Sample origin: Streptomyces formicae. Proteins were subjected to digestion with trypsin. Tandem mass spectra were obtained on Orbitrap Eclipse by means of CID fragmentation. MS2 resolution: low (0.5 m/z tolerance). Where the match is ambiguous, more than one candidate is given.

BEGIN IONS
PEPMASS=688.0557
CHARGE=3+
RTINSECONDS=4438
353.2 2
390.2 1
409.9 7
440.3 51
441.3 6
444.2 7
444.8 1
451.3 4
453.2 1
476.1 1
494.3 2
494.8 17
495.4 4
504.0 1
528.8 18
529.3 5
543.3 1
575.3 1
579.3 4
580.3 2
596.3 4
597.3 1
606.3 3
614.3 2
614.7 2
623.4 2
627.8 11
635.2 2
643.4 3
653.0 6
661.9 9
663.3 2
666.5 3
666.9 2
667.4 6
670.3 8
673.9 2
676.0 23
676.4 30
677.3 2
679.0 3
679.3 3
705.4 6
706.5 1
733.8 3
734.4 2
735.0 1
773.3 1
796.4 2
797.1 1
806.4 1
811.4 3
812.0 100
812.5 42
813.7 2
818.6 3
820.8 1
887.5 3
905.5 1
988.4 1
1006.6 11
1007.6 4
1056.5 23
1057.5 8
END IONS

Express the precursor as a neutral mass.
Using (m/z − 1.00728) × 3, the mass is 2061.145 Da.

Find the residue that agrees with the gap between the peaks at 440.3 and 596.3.
The difference is 156.0, which corresponds to arginine (R), residue mass 156.1.

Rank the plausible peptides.
[TMTpro]-TTVVLSTPYEARPPQV (near certain)

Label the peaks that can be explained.
y4+ 440.3 | y4+ M+1 441.3 | y9++ 528.8 | y5+ 596.3 | y5+ M+1 597.3 | b3+ 606.3 | y6+ 667.4 | y12++ 679.3 | b4+ 705.4 | b4+ M+1 706.5 | b12++ 812.0 | b5+ 818.6 | b6-H2O+ 887.5 | b7+ 1006.6 | b7+ M+1 1007.6 | y9+ 1056.5 | y9+ M+1 1057.5